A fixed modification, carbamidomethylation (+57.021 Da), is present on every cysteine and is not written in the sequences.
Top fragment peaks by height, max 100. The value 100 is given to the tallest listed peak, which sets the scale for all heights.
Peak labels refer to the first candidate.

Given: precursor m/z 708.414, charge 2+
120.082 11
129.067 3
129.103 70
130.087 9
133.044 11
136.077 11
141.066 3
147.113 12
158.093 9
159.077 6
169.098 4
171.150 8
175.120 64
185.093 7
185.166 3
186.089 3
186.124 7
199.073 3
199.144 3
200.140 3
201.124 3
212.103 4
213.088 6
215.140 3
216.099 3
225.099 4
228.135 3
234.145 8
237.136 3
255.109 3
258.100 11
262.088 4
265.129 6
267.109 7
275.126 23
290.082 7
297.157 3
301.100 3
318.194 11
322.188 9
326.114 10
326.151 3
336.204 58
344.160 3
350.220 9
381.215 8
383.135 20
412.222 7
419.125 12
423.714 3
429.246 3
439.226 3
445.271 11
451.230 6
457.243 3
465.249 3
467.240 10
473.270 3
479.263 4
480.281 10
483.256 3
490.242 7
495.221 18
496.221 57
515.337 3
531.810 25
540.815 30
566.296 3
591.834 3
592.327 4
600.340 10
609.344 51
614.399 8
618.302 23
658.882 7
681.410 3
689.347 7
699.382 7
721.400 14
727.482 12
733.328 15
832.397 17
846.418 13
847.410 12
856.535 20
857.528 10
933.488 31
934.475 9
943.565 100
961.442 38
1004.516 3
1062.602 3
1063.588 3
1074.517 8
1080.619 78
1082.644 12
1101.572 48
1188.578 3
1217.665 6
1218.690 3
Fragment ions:
158.093,y1-NH3
171.150,a2
175.120,y1
199.144,b2
200.140,int. NI-CO
225.099,int. HS
228.135,int. NI
237.136,int. VH
275.126,int. HH
318.194,b3-H2O
336.204,b3
445.271,a4
473.270,b4
515.337,y4
531.810,y9-H2O++
540.815,y9++
600.340,y10-H2O++
609.344,y10++
614.399,y5
658.882,y11++
689.347,b6
727.482,y6
856.535,y7
943.565,y8
1062.602,y9-H2O
1063.588,y9-NH3
1080.619,y9
1217.665,y10
Putative peptide: VVHHSEIVNILR
Reliability: confident, 99%
Modified residues: none | Elemental formula: C63H106N20O17 | Monoisotopic mass: 1414.8045 Da | Matched intensity: 44% | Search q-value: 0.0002

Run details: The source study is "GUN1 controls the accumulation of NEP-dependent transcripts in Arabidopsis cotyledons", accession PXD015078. Species: Arabidopsis thaliana. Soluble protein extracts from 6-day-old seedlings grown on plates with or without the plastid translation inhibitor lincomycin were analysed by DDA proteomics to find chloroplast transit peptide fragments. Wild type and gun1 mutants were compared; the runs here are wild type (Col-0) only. Soluble proteins from ground 6 DAS seedlings in HEPES buffer, short SDS-PAGE, in-gel trypsin digestion; nanoLC on a 40 cm C18 column, 60 min gradient, Q Exactive HF DDA (top 30). enzyme=trypsin.